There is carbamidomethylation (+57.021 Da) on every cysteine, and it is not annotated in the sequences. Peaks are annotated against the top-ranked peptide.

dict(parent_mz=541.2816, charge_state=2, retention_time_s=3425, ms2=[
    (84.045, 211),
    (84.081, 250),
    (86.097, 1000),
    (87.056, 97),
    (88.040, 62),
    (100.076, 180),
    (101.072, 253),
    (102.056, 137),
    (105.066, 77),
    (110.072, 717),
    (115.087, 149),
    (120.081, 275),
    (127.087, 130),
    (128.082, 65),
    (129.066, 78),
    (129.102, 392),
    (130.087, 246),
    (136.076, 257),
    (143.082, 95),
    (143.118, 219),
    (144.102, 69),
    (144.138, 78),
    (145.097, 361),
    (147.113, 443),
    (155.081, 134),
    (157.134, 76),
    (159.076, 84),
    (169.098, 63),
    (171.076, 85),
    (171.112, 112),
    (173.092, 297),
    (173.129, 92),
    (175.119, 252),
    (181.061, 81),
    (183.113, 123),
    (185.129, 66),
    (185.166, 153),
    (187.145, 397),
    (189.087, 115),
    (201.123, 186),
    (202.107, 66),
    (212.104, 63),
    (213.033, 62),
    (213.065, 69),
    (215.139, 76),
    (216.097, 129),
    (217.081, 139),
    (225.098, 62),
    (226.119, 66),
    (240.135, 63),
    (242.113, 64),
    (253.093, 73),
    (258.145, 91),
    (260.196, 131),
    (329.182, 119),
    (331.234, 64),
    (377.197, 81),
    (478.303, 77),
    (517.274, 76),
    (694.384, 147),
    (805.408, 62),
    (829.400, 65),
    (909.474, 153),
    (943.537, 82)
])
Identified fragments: 147.113 -> y1 +K, 260.196 -> y2 +L, 331.234 -> y3 +A, 478.303 -> y4 +F, 694.384 -> y6 +TD, 909.474 -> y8 +SQ, 173.092 -> b2 +AT, 129.102 -> y1-18, 130.087 -> y1-17, 805.408 -> y7-17, 155.081 -> b2-18, 242.113 -> b3-18, 145.097 -> a2, 84.045 -> imm(Q-17), 84.081 -> imm(K-17), 86.097 -> imm(L/I), 88.040 -> imm(D), 101.072 -> imm(Q), 120.081 -> imm(F)
Peptide call: ATSQTDFALK
Probability correct: 99%
Formula: C47H76N12O17
Mass error: +3.2 ppm
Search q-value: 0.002
Protein: Serpin domain-containing protein (srp-2, O17365)
Observed mass: 1080.549 Da

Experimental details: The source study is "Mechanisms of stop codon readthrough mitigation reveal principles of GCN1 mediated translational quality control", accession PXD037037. Organisms in this study: Caenorhabditis elegans and Homo sapiens. Proteins were cut into peptides with trypsin. These are HCD spectra acquired on Q Exactive HF.